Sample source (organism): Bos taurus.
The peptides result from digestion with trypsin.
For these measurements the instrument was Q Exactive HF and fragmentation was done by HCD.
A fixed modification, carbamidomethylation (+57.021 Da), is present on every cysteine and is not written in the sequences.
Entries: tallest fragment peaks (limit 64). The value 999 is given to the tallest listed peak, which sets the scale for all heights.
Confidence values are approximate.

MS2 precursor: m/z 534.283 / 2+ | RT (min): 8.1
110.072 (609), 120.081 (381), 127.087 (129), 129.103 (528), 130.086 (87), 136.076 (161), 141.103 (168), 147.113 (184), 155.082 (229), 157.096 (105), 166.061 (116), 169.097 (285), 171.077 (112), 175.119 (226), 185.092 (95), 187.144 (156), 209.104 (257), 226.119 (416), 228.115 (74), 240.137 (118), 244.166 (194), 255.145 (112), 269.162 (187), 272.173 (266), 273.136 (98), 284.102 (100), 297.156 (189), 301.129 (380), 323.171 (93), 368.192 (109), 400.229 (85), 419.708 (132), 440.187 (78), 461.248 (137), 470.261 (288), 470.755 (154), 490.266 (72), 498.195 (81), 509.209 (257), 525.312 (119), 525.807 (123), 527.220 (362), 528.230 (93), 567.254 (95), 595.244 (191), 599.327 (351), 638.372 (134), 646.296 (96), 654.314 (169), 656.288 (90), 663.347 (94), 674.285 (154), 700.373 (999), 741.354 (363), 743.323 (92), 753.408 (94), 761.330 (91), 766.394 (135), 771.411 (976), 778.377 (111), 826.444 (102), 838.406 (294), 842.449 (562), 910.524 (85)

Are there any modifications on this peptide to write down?
The answer is no.

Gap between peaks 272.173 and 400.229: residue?
Difference 128.056, in line with glutamine (Q) (residue mass 128.059).

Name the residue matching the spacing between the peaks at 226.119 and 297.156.
Observed 71.037, residue mass 71.037, matched to alanine (A).

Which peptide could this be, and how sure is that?
AGPAATQAQPR
Estimated probability: 0.99
Could also be: none close

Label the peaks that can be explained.
y1 at 175.119, y2 at 272.173, y3 at 400.229, y5 at 599.327, y6 at 700.373, y7 at 771.411, y8 at 842.449, b3 at 226.119, b4 at 297.156, b5 at 368.192, y2-NH3 at 255.145, y7-H2O at 753.408, y9-H2O²⁺ at 461.248, a4 at 269.162